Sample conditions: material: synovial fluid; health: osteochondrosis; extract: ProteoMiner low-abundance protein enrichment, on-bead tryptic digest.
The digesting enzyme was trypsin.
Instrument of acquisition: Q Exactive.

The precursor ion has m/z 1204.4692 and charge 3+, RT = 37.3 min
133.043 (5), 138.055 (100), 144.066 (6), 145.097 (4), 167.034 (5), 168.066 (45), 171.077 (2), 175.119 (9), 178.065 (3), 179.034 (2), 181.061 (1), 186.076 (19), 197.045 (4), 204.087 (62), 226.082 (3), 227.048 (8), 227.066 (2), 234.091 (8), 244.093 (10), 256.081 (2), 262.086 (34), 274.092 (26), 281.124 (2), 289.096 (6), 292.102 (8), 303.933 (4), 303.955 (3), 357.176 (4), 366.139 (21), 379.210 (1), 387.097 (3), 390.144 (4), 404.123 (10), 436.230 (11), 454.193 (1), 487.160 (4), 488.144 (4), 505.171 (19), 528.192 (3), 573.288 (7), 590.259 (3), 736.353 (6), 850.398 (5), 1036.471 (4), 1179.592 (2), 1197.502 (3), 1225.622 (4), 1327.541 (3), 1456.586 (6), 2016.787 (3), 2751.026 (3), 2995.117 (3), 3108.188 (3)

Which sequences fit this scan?
1. TC(+57.02)QDINEC(+57.02)ETTNEC(+57.02)REDEMC(+57.02)WNYHGGFR - confident

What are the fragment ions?
imm(C(cam)) = 133.043; y1 = 175.119; a2 = 234.091; b2 = 262.086; int QDI = 357.176; y3 = 379.210; b3 = 390.144; int C(+57.02)QD = 404.123; y4 = 436.230; b4-H2O = 487.160; b4-NH3 = 488.144; b4 = 505.171; y5 = 573.288; y6 = 736.353; y7 = 850.398; y8 = 1036.471; y10 = 1327.541; y11 = 1456.586; y15 = 2016.787; y21 = 2751.026

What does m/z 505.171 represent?
Ion: b4. m/z: 505.171. Corresponds to the first 4 residues (TCQD), charge 1+.

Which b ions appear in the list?
b2, b3 and b4.